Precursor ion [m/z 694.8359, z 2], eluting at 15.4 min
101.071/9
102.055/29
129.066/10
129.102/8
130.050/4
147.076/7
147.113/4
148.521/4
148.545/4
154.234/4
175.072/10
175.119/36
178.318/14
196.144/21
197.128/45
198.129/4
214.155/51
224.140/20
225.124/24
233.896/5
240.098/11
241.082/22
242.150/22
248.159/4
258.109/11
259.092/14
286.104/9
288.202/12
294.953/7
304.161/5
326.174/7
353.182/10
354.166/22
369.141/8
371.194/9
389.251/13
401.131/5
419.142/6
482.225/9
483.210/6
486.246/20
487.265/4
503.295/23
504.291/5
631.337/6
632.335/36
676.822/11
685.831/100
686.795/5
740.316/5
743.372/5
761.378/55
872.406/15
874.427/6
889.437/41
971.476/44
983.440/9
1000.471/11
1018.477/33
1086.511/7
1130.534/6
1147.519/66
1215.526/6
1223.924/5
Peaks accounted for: 101.071: a1 | 102.055: imm. E | 175.119: y1 | 214.155: a2 | 224.140: b2-H2O | 225.124: b2-NH3 | 240.098: int. EQ-H2O | 241.082: int. EE-H2O | 242.150: b2 | 258.109: int. EQ | 259.092: int. EE | 288.202: y2 | 353.182: b3-H2O | 354.166: b3-NH3 | 371.194: b3 | 389.251: y3 | 482.225: b4-H2O | 483.210: b4-NH3 | 503.295: y4 | 632.335: y5 | 685.831: precursor-H2O++ | 740.316: b6-NH3 | 743.372: y6-H2O | 761.378: y6 | 872.406: y7-NH3 | 889.437: y7 | 1000.471: y8-H2O | 1018.477: y8 | 1147.519: y9
Candidates, best first:
1. QLEEQEENTLR (99%)
Modifications: none | Monoisotopic mass: 1387.6579 Da | Bond coverage: 9 of 10 | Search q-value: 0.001 | Observed mass: 1387.657 Da | Order not fixed by the main ion series: Q1-L2

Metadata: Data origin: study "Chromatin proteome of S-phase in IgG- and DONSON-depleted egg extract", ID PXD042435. The sample is from Xenopus laevis. Recorded for this sample: material: egg extract replicating chromatin; fraction: band 04. Proteins were proteolysed with trypsin. Spectrometer: Orbitrap Fusion Lumos.